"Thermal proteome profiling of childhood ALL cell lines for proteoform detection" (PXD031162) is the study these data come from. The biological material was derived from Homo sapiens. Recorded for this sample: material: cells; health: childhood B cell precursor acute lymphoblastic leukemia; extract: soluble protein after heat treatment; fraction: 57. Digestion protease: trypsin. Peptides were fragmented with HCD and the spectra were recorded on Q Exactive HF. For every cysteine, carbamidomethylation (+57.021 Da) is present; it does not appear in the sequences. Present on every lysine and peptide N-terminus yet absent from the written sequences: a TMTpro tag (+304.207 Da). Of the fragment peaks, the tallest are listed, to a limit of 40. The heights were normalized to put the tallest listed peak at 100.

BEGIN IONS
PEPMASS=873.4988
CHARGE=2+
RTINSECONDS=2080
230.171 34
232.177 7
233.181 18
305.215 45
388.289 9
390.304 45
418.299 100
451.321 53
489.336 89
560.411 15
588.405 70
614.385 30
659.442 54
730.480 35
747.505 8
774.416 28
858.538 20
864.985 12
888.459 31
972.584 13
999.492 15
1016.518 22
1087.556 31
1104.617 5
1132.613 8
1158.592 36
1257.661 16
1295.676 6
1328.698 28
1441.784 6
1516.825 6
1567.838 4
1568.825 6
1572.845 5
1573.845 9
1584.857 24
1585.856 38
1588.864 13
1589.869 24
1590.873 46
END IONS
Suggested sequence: IAVAAQNCYK
Posterior probability: 0.99
Modified residues: only the fixed ones; Calculated mass: 1744.9791 Da; Share of listed intensity explained: 76%; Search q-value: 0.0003; Residues the ladder does not order: none
Assigned peaks: y1 = 451.321, y2 = 614.385, y3 = 774.416, y4 = 888.459, y5 = 1016.518, y6 = 1087.556, y7 = 1158.592, y8 = 1257.661, y9 = 1328.698, b1 = 418.299, b2 = 489.336, b3 = 588.405, b4 = 659.442, b5 = 730.480, b6 = 858.538, b7 = 972.584, b8 = 1132.613, b9 = 1295.676, y5-NH3 = 999.492, a1 = 390.304, a3 = 560.411, a8 = 1104.617, precursor-NH3^2 = 864.985, whole tag = 305.215